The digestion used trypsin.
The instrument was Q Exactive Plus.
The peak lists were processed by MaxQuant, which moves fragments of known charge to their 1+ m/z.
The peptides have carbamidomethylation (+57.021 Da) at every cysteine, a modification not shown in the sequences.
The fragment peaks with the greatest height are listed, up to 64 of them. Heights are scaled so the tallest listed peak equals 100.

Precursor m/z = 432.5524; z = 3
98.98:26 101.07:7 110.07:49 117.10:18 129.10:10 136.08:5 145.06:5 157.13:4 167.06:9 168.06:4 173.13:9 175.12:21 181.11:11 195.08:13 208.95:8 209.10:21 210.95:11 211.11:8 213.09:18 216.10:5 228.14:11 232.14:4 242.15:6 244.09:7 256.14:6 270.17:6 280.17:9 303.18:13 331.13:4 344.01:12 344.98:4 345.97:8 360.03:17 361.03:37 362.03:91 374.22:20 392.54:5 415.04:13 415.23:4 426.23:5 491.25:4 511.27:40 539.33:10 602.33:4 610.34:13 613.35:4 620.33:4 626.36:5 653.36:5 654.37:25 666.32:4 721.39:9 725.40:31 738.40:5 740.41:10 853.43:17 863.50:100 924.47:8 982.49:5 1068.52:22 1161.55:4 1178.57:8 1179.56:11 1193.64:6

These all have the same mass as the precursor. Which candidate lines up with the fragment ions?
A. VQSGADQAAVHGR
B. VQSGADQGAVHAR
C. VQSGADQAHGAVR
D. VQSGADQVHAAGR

Best fit: D
Matched b and y ions: 9 for A, 8 for B, 8 for C and 13 for D.

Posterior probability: 0.99
Fragment assignments: 101.07 -> imm. Q, 110.07 -> imm. H, 175.12 -> y1, 211.11 -> b2-NH3, 216.10 -> int. SGA, 228.14 -> b2, 232.14 -> y2, 244.09 -> int. GAD, 256.14 -> y5 2+, 303.18 -> y3, 331.13 -> int. SGAD, 374.22 -> y4, 491.25 -> y10 2+, 511.27 -> y5, 610.34 -> y6, 721.39 -> y7-NH3, 738.40 -> y7, 853.43 -> y8, 924.47 -> y9, 1068.52 -> y11, 1178.57 -> y12-H2O, 1179.56 -> y12-NH3